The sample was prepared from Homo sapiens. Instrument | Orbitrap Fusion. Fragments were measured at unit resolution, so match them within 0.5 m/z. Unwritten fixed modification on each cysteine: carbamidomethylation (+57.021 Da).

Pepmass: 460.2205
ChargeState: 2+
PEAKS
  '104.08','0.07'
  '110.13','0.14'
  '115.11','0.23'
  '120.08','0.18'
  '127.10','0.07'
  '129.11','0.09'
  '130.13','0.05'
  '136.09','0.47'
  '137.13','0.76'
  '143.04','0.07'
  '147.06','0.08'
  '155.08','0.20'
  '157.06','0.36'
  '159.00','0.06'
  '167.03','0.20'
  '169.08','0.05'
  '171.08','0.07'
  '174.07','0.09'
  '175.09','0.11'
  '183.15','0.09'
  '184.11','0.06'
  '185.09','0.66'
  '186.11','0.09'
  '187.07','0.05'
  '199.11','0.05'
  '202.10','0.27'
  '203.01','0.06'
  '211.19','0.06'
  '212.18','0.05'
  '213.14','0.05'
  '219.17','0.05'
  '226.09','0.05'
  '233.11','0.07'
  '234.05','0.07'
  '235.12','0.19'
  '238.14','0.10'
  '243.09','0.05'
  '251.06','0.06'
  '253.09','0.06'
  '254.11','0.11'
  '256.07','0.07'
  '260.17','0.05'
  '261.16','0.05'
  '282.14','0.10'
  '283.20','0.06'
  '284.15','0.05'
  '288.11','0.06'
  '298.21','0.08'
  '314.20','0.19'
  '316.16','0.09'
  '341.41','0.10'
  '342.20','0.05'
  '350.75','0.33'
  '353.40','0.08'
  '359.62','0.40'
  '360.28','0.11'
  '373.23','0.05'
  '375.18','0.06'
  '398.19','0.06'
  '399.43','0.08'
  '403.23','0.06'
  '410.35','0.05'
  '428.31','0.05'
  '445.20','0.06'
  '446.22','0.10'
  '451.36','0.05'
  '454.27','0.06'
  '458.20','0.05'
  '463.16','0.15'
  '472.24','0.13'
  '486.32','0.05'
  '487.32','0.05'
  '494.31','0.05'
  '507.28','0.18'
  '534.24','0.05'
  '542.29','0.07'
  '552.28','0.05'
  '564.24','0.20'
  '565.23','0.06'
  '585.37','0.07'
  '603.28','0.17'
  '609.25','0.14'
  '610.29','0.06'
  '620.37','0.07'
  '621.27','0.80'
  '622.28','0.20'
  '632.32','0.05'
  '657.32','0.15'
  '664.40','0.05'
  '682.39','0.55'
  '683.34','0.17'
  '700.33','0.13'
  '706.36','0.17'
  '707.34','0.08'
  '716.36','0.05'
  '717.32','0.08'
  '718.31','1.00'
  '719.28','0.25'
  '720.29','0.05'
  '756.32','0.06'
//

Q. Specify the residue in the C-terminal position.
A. Arginine, symbol R.

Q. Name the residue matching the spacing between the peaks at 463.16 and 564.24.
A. A residue mass of 101.05, that of threonine (T), matches the observed gap of 101.08.

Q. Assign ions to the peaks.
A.
imm(M): 104.08
imm(F): 120.08
y1-H2O: 167.03
a2: 174.07
y1: 185.09
b2: 202.10
b3-NH3: 282.14
y2-H2O: 298.21
y2: 316.16
y6++: 359.62
y3-H2O: 445.20
y3-NH3: 446.22
y3: 463.16
y4: 564.24
y4 13C: 565.23
y5-H2O: 603.28
y5: 621.27
y5 13C: 622.28
y6-H2O: 700.33
b7-H2O: 717.32
y6: 718.31
y6 13C: 719.28

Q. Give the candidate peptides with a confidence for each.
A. SNPGTFMR[Label:13C(6)15N(4)] (very high, 99%)